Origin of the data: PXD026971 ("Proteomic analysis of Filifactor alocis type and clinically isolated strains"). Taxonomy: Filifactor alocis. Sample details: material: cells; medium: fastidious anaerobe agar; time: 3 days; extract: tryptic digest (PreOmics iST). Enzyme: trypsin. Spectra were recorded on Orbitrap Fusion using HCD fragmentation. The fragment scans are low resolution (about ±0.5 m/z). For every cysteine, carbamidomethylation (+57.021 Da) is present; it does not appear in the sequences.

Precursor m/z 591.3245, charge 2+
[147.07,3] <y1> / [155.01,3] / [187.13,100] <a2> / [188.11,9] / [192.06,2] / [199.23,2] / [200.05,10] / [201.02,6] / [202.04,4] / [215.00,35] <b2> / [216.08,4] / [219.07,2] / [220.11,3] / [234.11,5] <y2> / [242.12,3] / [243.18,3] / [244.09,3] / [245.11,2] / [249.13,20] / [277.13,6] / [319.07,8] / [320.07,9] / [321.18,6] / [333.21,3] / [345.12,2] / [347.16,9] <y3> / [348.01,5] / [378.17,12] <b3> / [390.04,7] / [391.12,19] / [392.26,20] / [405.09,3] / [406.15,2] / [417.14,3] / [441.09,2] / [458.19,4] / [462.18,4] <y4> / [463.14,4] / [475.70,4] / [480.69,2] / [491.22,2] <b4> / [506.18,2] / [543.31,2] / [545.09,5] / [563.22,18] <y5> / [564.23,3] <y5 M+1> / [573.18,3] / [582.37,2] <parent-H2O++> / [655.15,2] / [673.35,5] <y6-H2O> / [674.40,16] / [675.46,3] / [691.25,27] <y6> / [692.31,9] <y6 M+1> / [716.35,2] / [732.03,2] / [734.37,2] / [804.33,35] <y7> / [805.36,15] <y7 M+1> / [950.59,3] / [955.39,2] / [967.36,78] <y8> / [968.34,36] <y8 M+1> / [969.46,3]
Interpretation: TLYLQTDLSK
Confidence: very high
Alternatives: none
Modifications: none | Chemical formula: C53H88N12O18 | Cleavages seen: 8 of 9 | Protein: Nodulation efficiency protein D (HMPREF0389_01400, D6GTG2) | Position in protein: 100-109 | Species: Filifactor alocis | Residues whose order the peaks leave open: T1-L2